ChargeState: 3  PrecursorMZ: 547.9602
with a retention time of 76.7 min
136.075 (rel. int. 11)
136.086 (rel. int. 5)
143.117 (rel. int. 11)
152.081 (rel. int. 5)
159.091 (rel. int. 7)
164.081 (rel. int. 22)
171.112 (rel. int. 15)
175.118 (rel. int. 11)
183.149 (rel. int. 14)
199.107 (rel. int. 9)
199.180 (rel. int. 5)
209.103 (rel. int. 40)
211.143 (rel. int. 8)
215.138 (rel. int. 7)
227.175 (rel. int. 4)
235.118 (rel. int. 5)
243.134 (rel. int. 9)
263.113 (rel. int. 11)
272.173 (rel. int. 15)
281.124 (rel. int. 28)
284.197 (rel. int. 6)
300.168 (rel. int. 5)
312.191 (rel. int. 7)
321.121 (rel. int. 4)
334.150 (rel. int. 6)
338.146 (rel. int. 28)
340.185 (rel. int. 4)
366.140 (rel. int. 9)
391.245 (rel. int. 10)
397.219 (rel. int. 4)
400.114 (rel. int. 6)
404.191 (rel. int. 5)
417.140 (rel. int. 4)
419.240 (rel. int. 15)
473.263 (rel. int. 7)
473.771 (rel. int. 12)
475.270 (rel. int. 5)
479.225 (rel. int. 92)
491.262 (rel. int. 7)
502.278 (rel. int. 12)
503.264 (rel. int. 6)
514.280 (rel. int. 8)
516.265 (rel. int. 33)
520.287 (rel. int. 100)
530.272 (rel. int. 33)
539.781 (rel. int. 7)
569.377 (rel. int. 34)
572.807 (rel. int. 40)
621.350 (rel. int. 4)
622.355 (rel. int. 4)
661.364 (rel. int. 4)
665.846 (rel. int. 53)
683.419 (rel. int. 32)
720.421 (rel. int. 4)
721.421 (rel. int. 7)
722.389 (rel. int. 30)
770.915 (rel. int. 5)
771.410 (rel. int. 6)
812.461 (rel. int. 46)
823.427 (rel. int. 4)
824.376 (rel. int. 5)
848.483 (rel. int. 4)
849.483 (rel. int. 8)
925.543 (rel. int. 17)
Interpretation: TPLWIGLAGEEGSRR
Match confidence: confident, 99%
Competing matches: none
Molecular formula: C72H116N22O22; Monoisotopic mass: 1640.8635 Da; Intensity explained: 24%; Backbone bonds with an ion: 7 of 14; Species: Homo sapiens; Residues whose order the peaks leave open: G6-E11, G12-R14
Identified fragments:
y1+: 175.12
y4+: 475.27
y10++: 516.27
y11++: 572.81
y12++: 665.85
y13++: 722.39
y14++: 770.92
y14+++: 514.28
b2+: 199.11
b3+: 312.19
a2+: 171.11
a3+: 284.20
imm(W): 159.09
y14++ M+1: 771.41

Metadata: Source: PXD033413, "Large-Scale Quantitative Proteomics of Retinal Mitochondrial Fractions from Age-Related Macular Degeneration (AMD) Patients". Taxon: Homo sapiens. Experimental condition: material: retinal pigment epithelium, organelle-enriched fraction; clinical group: early AMD (Minnesota Grading System stage 2). Proteins were digested with trypsin. The mass spectrometer used for acquisition was Orbitrap Fusion Lumos.